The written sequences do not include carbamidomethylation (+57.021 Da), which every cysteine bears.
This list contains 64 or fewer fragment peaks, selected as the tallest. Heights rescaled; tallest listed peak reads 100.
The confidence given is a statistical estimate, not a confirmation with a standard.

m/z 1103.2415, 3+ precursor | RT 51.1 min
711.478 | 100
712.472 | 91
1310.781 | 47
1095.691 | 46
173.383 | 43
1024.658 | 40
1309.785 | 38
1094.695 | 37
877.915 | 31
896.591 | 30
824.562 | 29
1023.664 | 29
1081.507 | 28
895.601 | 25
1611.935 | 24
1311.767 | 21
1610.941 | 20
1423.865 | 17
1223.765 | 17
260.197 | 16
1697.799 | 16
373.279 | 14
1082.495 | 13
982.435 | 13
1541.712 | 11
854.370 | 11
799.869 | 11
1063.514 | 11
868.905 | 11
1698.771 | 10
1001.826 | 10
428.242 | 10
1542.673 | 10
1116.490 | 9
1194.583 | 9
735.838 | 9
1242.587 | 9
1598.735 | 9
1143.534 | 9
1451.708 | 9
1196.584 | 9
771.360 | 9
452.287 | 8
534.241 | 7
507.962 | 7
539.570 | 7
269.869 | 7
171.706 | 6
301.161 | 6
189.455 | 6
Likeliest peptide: AMTTFSSQQVLM[Oxidation]Q[Deamidated]AGVGMLSQAQALPQLILK (confidence 95%)
Modifications: oxidation on M12 and deamidation on Q13
Calculated mass: 3306.7026 Da
Protein match: Flagellin (hag, A0A0D8FYD3)
Position in protein: 244-274
Neutral mass: 3306.703 Da
Order taken from the database: A1-Q8, M12-A14, G17-L19, S20-Q21, P26-L28, L30-K31
Fragment assignments:
y2: 260.197
y3: 373.279
internal-LPQL: 452.287
b5-H2O: 534.241
y6: 711.478
y7: 824.562
b8: 854.370
y8: 895.601
b9: 982.435
y9: 1023.664
b10: 1081.507
y10: 1094.695
y10+i: 1095.691
b11: 1194.583
y12: 1309.785
y12+i: 1310.781
b14: 1541.712
b15: 1598.735
y15: 1610.941
y15+i: 1611.935
b16: 1697.799

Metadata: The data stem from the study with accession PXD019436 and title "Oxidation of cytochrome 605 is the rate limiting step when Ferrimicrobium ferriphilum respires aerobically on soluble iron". The sample originates from Ferrimicrobium acidiphilum DSM 19497. Experimental condition: strain: DSM 19497; material: cells. The enzyme used for digestion was trypsin. Fragmentation: HCD; instrument: Orbitrap Fusion.